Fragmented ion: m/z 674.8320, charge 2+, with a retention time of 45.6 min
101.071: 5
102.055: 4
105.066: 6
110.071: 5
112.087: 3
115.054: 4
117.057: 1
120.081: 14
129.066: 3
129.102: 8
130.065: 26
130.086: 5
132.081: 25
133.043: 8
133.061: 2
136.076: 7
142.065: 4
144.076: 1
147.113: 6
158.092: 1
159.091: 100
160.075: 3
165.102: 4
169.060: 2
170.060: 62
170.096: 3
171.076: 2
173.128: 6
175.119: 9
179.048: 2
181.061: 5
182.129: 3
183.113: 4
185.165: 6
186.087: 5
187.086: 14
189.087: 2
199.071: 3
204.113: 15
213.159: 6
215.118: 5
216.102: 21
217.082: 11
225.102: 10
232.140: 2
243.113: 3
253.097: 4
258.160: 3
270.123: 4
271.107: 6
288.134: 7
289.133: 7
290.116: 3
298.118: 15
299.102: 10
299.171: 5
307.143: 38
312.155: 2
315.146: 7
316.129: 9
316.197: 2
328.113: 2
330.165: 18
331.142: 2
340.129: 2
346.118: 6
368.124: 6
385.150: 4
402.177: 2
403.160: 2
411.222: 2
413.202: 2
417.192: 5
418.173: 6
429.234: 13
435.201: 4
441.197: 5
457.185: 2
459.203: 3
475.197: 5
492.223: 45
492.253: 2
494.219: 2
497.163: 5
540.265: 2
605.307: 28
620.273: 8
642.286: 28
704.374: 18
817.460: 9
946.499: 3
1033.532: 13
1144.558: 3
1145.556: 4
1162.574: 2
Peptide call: WQ(deam)SEIVIGQC(cam)K
Probability correct: 99%
Chemical formula: C59H93N15O19S
Calculated monoisotopic mass: 1347.6493 Da
Precursor error: +0.1 ppm
Explained intensity: 55%
Neutral mass: 1347.649 Da
Residues the ladder does not order: none
Fragment assignments: imm Q at 101.07 | imm E at 102.06 | y1-H2O at 129.10 | y1-NH3 at 130.09 | imm C(cam) at 133.04 | y1 at 147.11 | internal GQ-CO at 158.09 | imm W at 159.09 | internal IV-CO at 185.17 | internal GQ at 186.09 | internal Q(deam)S-CO at 189.09 | internal Q(deam)S-H2O at 199.07 | internal IV at 213.16 | internal Q(deam)S at 217.08 | a2 at 288.13 | y2-H2O at 289.13 | y2-NH3 at 290.12 | b2-H2O at 298.12 | b2-NH3 at 299.10 | internal IGQ at 299.17 | y2 at 307.14 | internal SEI-H2O at 312.16 | b2 at 316.13 | internal SEI at 330.17 | internal GQC(cam) at 346.12 | b3-H2O at 385.15 | b3 at 403.16 | y3-H2O at 417.19 | y3-NH3 at 418.17 | internal SEIV at 429.23 | y3 at 435.20 | internal IGQC(cam) at 459.20 | y4-NH3 at 475.20 | y4 at 492.22 | y5 at 605.31 | y6 at 704.37 | y7 at 817.46 | y8 at 946.50 | y9 at 1033.53 | y10-H2O at 1144.56 | y10-NH3 at 1145.56 | y10 at 1162.57

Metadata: Sample source (organism): Mus musculus. Citrated plasma diluted, heparin affinity chromatography, 2 M NaCl eluate adsorbed on StrataClean beads, on-bead trypsin digestion, yeast enolase spike; nanoLC C18 2 h gradient, Q Exactive top10 data-dependent acquisition, Top3 label-free quantification. Experimental condition: strain: CD1; material: plasma; extract: heparin-bound fraction; health: normal pancreas. The proteins had been digested by trypsin. The instrument in this experiment was Q Exactive.